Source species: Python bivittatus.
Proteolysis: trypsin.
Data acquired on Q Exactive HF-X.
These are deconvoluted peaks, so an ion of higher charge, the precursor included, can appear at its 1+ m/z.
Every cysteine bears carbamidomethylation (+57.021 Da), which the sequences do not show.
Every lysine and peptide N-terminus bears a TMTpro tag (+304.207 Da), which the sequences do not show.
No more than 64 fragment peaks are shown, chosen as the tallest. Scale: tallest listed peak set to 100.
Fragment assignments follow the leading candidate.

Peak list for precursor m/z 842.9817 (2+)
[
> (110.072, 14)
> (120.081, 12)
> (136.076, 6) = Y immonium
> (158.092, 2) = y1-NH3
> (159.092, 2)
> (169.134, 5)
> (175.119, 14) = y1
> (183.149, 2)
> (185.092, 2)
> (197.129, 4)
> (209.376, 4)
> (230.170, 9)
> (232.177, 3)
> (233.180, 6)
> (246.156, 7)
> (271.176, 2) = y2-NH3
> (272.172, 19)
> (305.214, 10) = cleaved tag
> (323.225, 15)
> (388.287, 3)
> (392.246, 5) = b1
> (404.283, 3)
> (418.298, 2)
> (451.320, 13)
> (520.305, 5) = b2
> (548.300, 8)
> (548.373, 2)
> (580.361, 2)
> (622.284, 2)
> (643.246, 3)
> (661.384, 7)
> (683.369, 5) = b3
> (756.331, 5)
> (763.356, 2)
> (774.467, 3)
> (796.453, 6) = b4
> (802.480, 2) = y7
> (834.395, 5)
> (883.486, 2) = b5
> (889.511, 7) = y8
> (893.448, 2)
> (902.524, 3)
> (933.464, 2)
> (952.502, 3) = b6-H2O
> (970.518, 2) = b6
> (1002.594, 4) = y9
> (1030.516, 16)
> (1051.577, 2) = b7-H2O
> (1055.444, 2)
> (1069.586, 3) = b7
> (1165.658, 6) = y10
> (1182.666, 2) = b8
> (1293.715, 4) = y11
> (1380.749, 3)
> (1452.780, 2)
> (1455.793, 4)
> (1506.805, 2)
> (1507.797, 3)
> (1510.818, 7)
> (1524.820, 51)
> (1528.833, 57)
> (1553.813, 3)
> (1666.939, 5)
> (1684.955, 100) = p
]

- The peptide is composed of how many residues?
  Number of residues: 12.

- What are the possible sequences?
  1) SQYLSSVLSQIR - very strong

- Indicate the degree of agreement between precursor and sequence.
  The calculated m/z comes out at 842.9813, for an error of +0.5 ppm.